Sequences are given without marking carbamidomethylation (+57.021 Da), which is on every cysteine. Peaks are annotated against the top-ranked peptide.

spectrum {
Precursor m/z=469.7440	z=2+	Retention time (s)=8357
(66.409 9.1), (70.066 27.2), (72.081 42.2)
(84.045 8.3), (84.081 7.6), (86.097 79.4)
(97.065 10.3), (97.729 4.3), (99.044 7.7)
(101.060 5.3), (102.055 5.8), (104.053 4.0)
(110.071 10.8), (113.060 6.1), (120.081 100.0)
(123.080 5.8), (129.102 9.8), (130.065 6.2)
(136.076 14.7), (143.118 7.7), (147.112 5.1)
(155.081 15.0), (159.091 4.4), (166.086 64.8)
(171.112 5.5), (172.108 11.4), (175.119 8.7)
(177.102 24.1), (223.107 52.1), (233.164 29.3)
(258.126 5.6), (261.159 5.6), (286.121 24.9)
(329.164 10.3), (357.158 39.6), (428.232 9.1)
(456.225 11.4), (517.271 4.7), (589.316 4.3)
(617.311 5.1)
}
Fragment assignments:
  70.066 imm. P
  72.081 imm. V
  86.097 imm. L/I
  104.053 imm. M
  120.081 imm. F
  143.118 int(AV-CO)
  155.081 int(PG)
  166.086 y1
  171.112 int(AV)
  223.107 y2
  233.164 a2
  261.159 b2
  286.121 int(PGM)
  357.158 int(PGMA)
  456.225 int(PGMAV)
  589.316 a6
  617.311 b6
Match: FLPGMAVGF
Confidence in the match: 0.95
Modifications: none
Calculated monoisotopic mass: 937.4732 Da
Cleavages seen: 4 of 8
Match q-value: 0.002
Source protein: Spermidine synthase (Srm, Q64674)
Termini: one end was not made by the enzyme

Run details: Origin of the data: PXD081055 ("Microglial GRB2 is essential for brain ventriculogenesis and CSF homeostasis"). The sample comes from Mus musculus. The peptides come from proteins digested with trypsin. How were the spectra acquired? On Q Exactive Plus, using HCD.